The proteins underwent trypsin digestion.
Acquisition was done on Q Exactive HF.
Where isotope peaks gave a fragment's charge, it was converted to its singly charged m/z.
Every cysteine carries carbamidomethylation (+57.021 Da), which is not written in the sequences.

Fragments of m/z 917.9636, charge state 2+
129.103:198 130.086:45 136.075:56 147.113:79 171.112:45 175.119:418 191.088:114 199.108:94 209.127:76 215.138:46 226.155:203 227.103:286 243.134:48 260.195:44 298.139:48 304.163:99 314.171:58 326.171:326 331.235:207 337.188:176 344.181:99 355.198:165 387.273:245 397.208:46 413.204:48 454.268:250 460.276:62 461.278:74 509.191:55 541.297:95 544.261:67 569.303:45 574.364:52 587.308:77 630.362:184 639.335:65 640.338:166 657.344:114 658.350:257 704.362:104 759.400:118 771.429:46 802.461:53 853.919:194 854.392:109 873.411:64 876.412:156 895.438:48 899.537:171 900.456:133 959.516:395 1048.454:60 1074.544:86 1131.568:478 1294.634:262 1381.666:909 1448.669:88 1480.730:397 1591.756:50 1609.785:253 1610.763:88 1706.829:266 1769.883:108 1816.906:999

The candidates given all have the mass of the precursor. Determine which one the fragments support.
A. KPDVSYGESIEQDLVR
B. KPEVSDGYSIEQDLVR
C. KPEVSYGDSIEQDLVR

C, namely KPEVSYGDSIEQDLVR.

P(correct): 0.99
Peak annotations: y1 (175.119), y3 (387.273), y5 (630.362), y6 (759.400), y8 (959.516), y9 (1074.544), y10 (1131.568), y11 (1294.634), y12 (1381.666), y13 (1480.730), y14 (1609.785), y15 (1706.829), y15(2+) (853.919), b2 (226.155), b3 (355.198), b4 (454.268), b5 (541.297), b6 (704.362), b8 (876.412), b13 (1448.669), y14-H2O (1591.756), b2-NH3 (209.127), b3-H2O (337.188), internal PE-CO (199.108), internal IE-CO (215.138), internal PE (227.103), internal IE (243.134), internal PEV (326.171), internal PEVS (413.204), immonium Y (136.075)